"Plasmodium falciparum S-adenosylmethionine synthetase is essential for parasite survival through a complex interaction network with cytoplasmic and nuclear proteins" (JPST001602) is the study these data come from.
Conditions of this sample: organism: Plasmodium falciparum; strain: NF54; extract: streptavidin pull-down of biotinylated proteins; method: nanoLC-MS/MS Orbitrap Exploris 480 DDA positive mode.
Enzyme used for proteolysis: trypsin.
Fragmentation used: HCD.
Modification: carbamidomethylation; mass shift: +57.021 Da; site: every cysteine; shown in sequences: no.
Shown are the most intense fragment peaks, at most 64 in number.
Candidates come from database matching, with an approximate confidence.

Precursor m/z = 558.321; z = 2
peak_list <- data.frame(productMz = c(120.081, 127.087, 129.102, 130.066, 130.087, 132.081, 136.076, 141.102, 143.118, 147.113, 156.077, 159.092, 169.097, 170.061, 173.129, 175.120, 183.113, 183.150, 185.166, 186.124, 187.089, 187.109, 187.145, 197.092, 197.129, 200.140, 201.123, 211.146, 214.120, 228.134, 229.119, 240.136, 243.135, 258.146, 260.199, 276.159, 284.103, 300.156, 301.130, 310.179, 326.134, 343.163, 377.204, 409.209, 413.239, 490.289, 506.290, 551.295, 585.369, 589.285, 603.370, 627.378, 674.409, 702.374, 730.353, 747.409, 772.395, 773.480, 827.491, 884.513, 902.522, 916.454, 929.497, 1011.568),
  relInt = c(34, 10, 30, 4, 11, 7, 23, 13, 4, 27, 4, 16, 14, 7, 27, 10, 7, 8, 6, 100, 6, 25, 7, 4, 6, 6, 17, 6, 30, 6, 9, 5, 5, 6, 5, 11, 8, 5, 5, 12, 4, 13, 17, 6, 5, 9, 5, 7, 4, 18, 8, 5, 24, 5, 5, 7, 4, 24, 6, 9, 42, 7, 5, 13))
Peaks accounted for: 147.11 y1 +K; 276.16 y2 +E; 377.20 y3 +T; 490.29 y4 +L; 603.37 y5 +L; 674.41 y6 +A; 773.48 y7 +V; 902.52 y8 +E; 214.12 b2 +NV; 343.16 b3 +E; 129.10 y1-H2O; 130.09 y1-NH3; 258.15 y2-H2O; 585.37 y5-H2O; 884.51 y8-H2O; 197.09 b2-NH3; 326.13 b3-NH3; 186.12 a2; 201.12 internal-VE-CO; 229.12 internal-VE; 300.16 internal-EVA; 413.24 internal-EVAL
Call: NVEVALLTEK
Confidence: 99%
PTMs: none; Backbone bonds with an ion: 8 of 9; Neutral mass: 1114.627 Da